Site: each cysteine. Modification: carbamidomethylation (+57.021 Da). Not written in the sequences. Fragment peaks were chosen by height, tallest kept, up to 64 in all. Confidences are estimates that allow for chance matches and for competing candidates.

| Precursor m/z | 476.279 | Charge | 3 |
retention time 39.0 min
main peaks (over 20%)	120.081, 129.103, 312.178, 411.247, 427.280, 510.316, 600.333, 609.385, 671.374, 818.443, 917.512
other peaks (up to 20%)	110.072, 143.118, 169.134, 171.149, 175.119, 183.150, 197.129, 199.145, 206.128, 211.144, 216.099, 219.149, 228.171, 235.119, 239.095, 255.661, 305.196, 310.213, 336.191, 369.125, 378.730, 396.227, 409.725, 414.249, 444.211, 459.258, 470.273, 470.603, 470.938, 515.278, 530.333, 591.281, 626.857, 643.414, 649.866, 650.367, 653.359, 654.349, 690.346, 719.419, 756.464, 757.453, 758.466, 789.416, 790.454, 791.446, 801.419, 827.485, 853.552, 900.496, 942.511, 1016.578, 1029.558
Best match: KVGLSDAFVVVHR, probability 99%
Elemental formula: C65H107N19O17 | Bond coverage: 11 of 12 | Organism: Homo sapiens | Observed mass: 1425.815 Da
Interpreted peaks: 110.072 imm. H, 120.081 imm. F, 171.149 internal VV-CO, 175.119 y1, 199.145 internal VV, 206.128 y3++, 211.144 b2-NH3, 228.171 b2, 255.661 y4++, 305.196 y5++, 312.178 y2, 336.191 b7++, 378.730 y6++, 409.725 b8++, 411.247 y3, 414.249 y7++, 459.258 b9++, 470.273 precursor-H2O+++, 470.603 precursor-NH3+++, 470.938 precursor-NH3+++ isotope, 510.316 y4, 515.278 y9++, 600.333 b6, 609.385 y5, 626.857 b12++, 649.866 y12++, 650.367 y12++ isotope, 653.359 b7-H2O, 654.349 b7-NH3, 671.374 b7, 801.419 b8-NH3, 818.443 b8, 827.485 y7, 917.512 b9, 942.511 y8, 1016.578 b10, 1029.558 y9

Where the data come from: Sample: Homo sapiens. Dissociation method: HCD.